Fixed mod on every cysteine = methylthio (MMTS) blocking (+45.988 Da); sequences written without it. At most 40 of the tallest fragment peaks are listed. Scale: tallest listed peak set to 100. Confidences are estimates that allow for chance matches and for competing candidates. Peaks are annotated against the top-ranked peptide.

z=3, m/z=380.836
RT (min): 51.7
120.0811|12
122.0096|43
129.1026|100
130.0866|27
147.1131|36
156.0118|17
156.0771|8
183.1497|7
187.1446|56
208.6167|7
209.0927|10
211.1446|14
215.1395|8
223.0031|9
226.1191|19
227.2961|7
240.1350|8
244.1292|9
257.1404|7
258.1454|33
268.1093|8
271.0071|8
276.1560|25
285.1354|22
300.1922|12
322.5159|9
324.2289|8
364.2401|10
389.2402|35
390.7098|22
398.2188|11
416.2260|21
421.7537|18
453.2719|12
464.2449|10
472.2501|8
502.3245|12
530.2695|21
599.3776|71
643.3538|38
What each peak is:
129.1026,y1-18
599.3776,y5
122.0096,a1
147.1131,y1
389.2402,y3
258.1454,y2-18
130.0866,y1-17
276.1560,y2
421.7537,y7^2
211.1446,internal-PL
300.1922,y5^2
453.2719,internal-PLLE
502.3245,y4
364.2401,y6^2
244.1292,internal-DK
324.2289,internal-PLL
271.0071,a2
183.1497,internal-PL-28
Top hit: CCDKPLLEK
Probability: 0.99
Mods: only the fixed ones
Elemental formula: C46H81N11O14S4
Bond coverage: 7 of 8
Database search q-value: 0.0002
Protein: Albumin (ALB, P02769)
Taxon: Bos taurus
Observed mass: 1139.486 Da
Stretches of unproven order: none

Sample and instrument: Taxonomy: Arabidopsis thaliana. The sample: strain: Col-0; material: seedlings, 7-day-old; extract: streptavidin pull-down of biotinylated proteins, on-bead trypsin digest. Digestion was done with trypsin. Data were collected with HCD fragmentation on Orbitrap Exploris 480.